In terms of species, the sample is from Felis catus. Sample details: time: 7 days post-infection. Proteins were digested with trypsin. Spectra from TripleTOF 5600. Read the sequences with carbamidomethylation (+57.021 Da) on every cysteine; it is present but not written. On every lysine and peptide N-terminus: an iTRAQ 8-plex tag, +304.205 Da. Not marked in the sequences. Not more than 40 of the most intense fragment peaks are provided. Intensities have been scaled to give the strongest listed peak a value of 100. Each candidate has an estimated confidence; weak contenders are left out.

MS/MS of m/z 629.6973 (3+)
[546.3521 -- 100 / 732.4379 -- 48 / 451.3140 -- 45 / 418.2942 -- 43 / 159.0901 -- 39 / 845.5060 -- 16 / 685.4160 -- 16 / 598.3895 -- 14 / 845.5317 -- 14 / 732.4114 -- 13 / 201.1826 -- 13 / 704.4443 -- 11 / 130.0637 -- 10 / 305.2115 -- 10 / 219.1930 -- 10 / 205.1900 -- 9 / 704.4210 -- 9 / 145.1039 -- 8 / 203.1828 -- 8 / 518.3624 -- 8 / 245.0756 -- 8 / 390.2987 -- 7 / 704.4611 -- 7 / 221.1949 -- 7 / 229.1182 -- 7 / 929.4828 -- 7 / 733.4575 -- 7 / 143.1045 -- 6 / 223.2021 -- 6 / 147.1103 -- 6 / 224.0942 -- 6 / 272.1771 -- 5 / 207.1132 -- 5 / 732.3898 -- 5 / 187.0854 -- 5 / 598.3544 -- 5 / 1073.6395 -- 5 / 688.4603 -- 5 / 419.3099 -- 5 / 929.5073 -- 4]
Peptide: LQWLLDESFK - firm, 99%
Monoisotopic mass: 1886.0763 Da | Precursor error: -3.3 ppm | Backbone bonds with an ion: 9 of 9 | From protein: Aminopeptidase (ERAP1, A0ABI7WVQ6) | Residues: 850-859 | Precursor neutral mass: 1886.070 Da | Order not fixed by the main ion series: none
Fragment annotation:
546.3521: b2
732.4379: b3
451.3140: y1
418.2942: b1
159.0901: immonium W
845.5060: b4
685.4160: y3
598.3895: y2
704.4443: a3
305.2115: cleaved tag
518.3624: a2
245.0756: int DE
390.2987: a1
229.1182: int LD
929.4828: y5
1073.6395: b6